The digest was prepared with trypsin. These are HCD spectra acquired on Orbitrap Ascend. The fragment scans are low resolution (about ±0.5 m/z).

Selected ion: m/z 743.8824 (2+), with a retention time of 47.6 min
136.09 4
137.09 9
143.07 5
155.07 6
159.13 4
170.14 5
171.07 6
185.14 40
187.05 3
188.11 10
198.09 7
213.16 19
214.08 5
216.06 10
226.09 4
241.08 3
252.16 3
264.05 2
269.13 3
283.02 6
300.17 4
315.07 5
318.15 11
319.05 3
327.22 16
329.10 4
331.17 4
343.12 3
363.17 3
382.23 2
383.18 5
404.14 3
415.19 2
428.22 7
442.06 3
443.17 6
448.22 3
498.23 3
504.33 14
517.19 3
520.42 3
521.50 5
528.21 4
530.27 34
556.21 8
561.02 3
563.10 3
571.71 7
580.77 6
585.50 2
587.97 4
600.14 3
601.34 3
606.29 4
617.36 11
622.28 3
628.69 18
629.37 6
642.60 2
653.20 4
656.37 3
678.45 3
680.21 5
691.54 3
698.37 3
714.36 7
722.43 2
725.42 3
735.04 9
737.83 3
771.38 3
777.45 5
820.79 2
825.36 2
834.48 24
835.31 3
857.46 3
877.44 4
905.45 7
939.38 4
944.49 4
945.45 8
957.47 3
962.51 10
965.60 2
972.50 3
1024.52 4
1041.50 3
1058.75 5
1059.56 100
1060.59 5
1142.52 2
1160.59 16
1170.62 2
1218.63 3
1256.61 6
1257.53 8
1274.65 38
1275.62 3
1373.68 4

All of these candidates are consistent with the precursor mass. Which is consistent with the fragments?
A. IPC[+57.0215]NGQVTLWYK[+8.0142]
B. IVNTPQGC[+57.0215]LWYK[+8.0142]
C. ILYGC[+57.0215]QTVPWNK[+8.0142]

B - IVNTPQGC[+57.0215]LWYK[+8.0142]. Matched b and y ions: 6 for A, 17 for B and 6 for C.

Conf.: very high, 99%
Marked peaks: {"y1": 155.07, "y2": 318.15, "y3": 504.33, "y4": 617.36, "y5": 777.45, "y6": 834.48, "y7": 962.51, "y8": 1059.56, "y8^2+": 530.27, "y9": 1160.59, "y10": 1274.65, "y11": 1373.68, "b2": 213.16, "b3": 327.22, "b4": 428.22, "y1-18": 137.09, "y2-18": 300.17, "y7-18": 944.49, "y7-17": 945.45, "y8-18": 1041.50, "y9-18": 1142.52, "y10-18": 1256.61, "b9-18": 965.60, "a2": 185.14, "precursor-18^2+": 735.04, "imm Y": 136.09, "imm W": 159.13, "y6 M+1": 835.31, "y8 M+1": 1060.59, "y10 M+1": 1275.62}